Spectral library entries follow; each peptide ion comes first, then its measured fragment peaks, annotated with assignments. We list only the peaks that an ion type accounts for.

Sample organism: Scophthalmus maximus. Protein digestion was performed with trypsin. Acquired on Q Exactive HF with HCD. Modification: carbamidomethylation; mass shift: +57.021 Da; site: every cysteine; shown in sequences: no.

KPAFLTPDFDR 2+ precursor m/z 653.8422
1178.587 / 100 = y10;
645.334 / 75 = precursor-NH3++;
1010.494 / 69 = y8;
1081.530 / 68 = y9;
644.835 / 61 = precursor-H2O++;
649.294 / 53 = y5;
750.342 / 53 = y6;
175.119 / 52 = y1;
120.081 / 42 = immonium F;
316.165 / 32 = internal PAF;
589.794 / 31 = y10++;
437.216 / 28 = y3
Match probability: 99%

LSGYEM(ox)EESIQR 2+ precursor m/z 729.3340
908.414 / 100 = y7;
1037.457 / 98 = y8;
761.380 / 88 = y6;
503.294 / 61 = y4;
136.076 / 60 = immonium Y;
632.337 / 56 = y5;
973.458 / 48 = y8-CH4SO;
1257.537 / 47 = y10;
303.177 / 42 = y2;
240.134 / 40 = b3-H2O;
193.097 / 38 = internal GY-CO;
844.416 / 38 = y7-CH4SO;
175.119 / 38 = y1;
201.123 / 34 = b2;
173.128 / 32 = a2;
672.791 / 26 = y11++;
1193.549 / 25 = y10-CH4SO;
1344.575 / 24 = y11;
697.334 / 23 = precursor-CH4SO++;
416.260 / 22 = y3;
1019.448 / 22 = y8-H2O;
720.330 / 22 = precursor-H2O++;
258.145 / 20 = b3;
600.766 / 19 = y9++;
221.092 / 18 = internal GY;
629.269 / 17 = y10++;
597.277 / 17 = y10-CH4SO++;
519.231 / 15 = y8++;
308.124 / 15 = internal SGY;
1280.579 / 14 = y11-CH4SO;
277.086 / 14 = internal EM(ox);
437.165 / 13 = internal SGYE;
640.788 / 13 = y11-CH4SO++;
293.113 / 10 = internal YE;
663.783 / 10 = y11-H2O++
Match probability: 99%

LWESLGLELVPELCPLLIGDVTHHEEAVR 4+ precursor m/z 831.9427
1093.064 / 100 = y19++;
843.454 / 52 = y15++;
729.041 / 44 = y19+++;
928.476 / 24 = b8;
923.466 / 18 = y16++;
1249.597 / 16 = y11;
1041.558 / 14 = b9;
227.103 / 14 = internal PE;
980.010 / 13 = y17++;
738.387 / 9 = y13++;
340.190 / 8 = internal PEL;
740.361 / 8 = y6;
1362.668 / 8 = y12;
681.843 / 8 = y12++;
625.300 / 7 = y11++;
910.471 / 7 = b8-H2O;
1140.627 / 7 = b10;
1142.603 / 7 = y20++;
300.167 / 7 = b2;
1044.539 / 6 = y18++;
1077.547 / 6 = y9;
199.108 / 6 = internal PE-CO;
686.350 / 6 = b6;
799.423 / 6 = b7;
243.134 / 6 = internal LE;
175.119 / 6 = y1;
272.176 / 6 = a2;
1023.544 / 5 = b9-H2O;
562.637 / 5 = y15+++;
1685.918 / 5 = y15
Match probability: 90%

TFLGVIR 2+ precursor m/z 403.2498
120.081 / 100 = immonium F;
557.377 / 88 = y5;
221.128 / 84 = a2;
444.293 / 38 = y4;
175.119 / 30 = y1;
249.124 / 20 = b2
Match probability: 95%